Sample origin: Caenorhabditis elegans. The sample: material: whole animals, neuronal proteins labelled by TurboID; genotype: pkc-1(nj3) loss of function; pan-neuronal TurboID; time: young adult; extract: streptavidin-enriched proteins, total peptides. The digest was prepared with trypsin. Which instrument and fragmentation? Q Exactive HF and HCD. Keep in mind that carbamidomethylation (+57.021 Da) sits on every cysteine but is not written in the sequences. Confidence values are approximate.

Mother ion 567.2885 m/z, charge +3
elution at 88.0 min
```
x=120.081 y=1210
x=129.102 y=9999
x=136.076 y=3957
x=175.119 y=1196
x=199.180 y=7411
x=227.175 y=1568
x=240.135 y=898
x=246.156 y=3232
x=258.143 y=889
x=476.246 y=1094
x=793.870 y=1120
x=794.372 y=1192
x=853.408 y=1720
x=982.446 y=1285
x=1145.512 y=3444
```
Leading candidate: ILAEKYEYDVTEAR (0.99)
Mods: none | Calculated monoisotopic mass: 1698.8465 Da | Precursor error: -1.6 ppm | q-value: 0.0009 | Protein: Elongation factor 2 (eef-2, P29691) | Protein's organism: Caenorhabditis elegans | Observed mass: 1698.844 Da | Order taken from the database: A3-K5, Y8-V10, T11-E12
Fragment matches:
y1 175.12
y2 246.16
y4 476.25
y7 853.41
y8 982.45
y9 1145.51
b2 227.18
a2 199.18
internal EK-H2O 240.14
internal EK 258.14
imm. Y 136.08